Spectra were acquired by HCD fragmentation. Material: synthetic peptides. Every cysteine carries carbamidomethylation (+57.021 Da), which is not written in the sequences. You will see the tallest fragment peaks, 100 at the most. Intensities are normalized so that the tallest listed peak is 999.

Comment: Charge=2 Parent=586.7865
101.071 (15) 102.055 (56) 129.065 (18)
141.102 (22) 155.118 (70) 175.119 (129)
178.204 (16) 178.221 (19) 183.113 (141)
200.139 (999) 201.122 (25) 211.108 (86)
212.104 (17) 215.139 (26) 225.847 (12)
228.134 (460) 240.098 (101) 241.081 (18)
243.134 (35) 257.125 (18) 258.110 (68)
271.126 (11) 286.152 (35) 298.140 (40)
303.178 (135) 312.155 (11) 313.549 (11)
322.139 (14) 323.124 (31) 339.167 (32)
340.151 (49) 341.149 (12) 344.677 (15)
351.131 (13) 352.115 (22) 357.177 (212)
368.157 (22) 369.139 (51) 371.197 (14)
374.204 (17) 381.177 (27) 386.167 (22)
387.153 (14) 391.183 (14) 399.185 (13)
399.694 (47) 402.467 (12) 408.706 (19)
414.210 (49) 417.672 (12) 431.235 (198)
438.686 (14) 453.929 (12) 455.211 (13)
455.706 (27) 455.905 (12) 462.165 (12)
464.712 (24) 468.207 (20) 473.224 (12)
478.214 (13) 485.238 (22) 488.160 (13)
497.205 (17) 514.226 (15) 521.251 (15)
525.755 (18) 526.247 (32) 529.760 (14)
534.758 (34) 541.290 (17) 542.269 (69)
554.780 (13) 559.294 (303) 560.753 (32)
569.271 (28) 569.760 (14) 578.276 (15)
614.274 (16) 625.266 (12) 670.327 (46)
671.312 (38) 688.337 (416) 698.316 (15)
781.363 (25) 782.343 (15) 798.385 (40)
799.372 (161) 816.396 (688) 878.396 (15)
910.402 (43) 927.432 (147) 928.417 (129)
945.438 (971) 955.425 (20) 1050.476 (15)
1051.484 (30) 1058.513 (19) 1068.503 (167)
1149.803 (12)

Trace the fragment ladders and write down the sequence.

Precursor neutral mass is 1171.558 Da (m/z 586.7865, charge state 2+).

Beginning at water plus a proton (19.018), read the y ions from the C-terminus:
y1 175.119: +156.101 = R
y2 303.178: +128.059 = Q
y3 431.235: +128.057 = Q
y4 559.294: +128.059 = Q
y5 688.337: +129.043 = E
y6 816.396: +128.059 = Q
y7 945.438: +129.042 = E
y8 1058.513: +113.075 = L/I
Remainder from the last y ion to MH+: 114.05 = N

Starting from a proton (1.007), the b series reads from the N-terminus:
b2 228.134: +227.127 = perhaps A + R, or L/I + N, or Q + V (order unknown)
b3 357.177: +129.043 = E
b4 485.238: +128.061 = Q
b5 614.274: +129.036 = E

Sequence matched: NLEQEQQQR (theoretical mass 1171.558 Da). The ladders do not distinguish L from I.

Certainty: near certain
Explained peaks: 175.12: y1, 303.18: y2, 431.24: y3, 559.29: y4, 688.34: y5, 816.40: y6, 408.71: y6^2+, 945.44: y7, 473.22: y7^2+, 1058.51: y8, 529.76: y8^2+, 228.13: b2, 357.18: b3, 485.24: b4, 614.27: b5, 286.15: y2-NH3, 414.21: y3-NH3, 542.27: y4-NH3, 670.33: y5-H2O, 671.31: y5-NH3, 798.39: y6-H2O, 799.37: y6-NH3, 399.69: y6-H2O^2+, 927.43: y7-H2O, 928.42: y7-NH3, 464.71: y7-NH3^2+, 521.25: y8-NH3^2+, 211.11: b2-NH3, 339.17: b3-H2O, 340.15: b3-NH3, 468.21: b4-NH3, 200.14: a2, 578.28: precursor-NH3^2+, 215.14: LE-CO internal, 240.10: EQ-H2O internal, 243.13: LE internal, 257.13: QQ internal, 258.11: EQ internal, 368.16: QEQ-H2O internal, 369.14: EQE-H2O internal, 386.17: QEQ internal, 387.15: EQE internal, 514.23: QEQQ internal, 101.07: Imm-Q, 102.06: Imm-E